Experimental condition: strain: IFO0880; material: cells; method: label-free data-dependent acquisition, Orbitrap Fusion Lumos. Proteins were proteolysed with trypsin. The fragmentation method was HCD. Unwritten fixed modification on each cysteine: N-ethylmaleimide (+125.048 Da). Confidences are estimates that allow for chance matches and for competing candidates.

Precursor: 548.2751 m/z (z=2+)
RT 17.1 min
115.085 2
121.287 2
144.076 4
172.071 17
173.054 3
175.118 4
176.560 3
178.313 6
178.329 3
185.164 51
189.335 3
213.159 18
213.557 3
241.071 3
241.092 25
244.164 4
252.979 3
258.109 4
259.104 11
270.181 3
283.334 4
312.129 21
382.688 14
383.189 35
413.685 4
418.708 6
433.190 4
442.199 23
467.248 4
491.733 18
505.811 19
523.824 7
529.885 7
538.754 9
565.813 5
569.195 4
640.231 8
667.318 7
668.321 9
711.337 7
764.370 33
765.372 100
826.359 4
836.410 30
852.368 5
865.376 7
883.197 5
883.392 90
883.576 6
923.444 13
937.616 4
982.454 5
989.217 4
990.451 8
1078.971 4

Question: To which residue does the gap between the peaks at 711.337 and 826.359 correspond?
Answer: The gap amounts to 115.022; the matching residue is aspartate (D) at residue mass 115.027.

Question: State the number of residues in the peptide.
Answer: Length: 11 residues.

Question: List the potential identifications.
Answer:
1. LVGDGSHDAPK | 99%

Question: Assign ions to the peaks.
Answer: {"a2": 185.164, "b2": 213.159, "y2": 244.164, "b3": 270.181, "y8^2": 413.685, "y9-H2O^2": 433.190, "y9^2": 442.199, "y10^2": 491.733, "y7": 711.337, "y8": 826.359, "b9": 852.368, "y9-H2O": 865.376, "y9": 883.392, "y10": 982.454}

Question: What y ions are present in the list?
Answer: y2, y7, y8, y9 and y10.

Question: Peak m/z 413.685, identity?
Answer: The peak at m/z 413.685 is the ion y8^2, which here means the last 8 residues (DGSHDAPK), charge 2+.

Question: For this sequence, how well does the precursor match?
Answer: Using the theoretical m/z of 548.2751, one obtains an error of 0.0 ppm.

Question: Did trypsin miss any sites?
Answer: Missed cleavages: none.